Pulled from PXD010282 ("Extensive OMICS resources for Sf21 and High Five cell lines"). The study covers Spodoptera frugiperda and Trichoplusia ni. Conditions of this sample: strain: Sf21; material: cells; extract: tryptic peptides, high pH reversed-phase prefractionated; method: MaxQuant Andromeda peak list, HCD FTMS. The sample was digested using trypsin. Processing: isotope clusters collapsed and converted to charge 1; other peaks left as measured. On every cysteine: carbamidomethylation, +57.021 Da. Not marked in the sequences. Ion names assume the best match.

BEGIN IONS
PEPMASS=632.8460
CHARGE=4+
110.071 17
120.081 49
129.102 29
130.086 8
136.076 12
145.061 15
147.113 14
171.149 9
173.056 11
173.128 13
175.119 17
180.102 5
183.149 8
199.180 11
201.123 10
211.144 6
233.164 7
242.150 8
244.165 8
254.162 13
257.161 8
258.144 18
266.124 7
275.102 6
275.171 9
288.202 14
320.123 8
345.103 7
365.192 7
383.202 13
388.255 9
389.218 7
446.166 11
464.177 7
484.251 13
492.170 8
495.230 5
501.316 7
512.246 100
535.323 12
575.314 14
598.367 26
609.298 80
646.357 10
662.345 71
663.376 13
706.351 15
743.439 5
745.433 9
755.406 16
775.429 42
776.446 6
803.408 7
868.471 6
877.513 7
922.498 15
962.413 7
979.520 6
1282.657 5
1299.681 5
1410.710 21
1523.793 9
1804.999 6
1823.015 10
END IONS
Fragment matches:
| m/z | ion |
|---|---|
| 147.113 | y1 +K |
| 275.171 | y2 +Q |
| 388.255 | y3 +L |
| 535.323 | y4 +F |
| 663.376 | y5 +Q |
| 877.513 | y7 +TL |
| 1823.015 | y15 |
| 254.162 | b2 +RP |
| 383.202 | b3 +E |
| 512.246 | b4 +E |
| 609.298 | b5 +P |
| 706.351 | b6 +P |
| 803.408 | b7 +P |
| 1282.657 | b11 |
| 1410.710 | b12 +Q |
| 1523.793 | b13 +L |
| 129.102 | y1-H2O |
| 130.086 | y1-NH3 |
| 257.161 | y2-H2O |
| 258.144 | y2-NH3 |
| 646.357 | y5-NH3 |
| 1804.999 | y15-H2O |
| 365.192 | b3-H2O |
| 484.251 | a4 |
| 183.149 | internal PL-CO |
| 211.144 | internal PL |
| 242.150 | internal QL |
| 266.124 | internal QH |
| 389.218 | internal LQF |
| 495.230 | internal TQHQ |
| 110.071 | imm H |
| 120.081 | imm F |
First choice: RPEEPPPLTQHQLQTLQFLQK
P(correct): 0.99
Calculated monoisotopic mass: 2527.3547 Da | Backbone bonds with an ion: 15 of 20 | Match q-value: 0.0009 | Protein: Lysine-specific demethylase 6A isoform X1 (LOC118279250, A0A9R0DX30) | Location: 429-449 | Species: Spodoptera frugiperda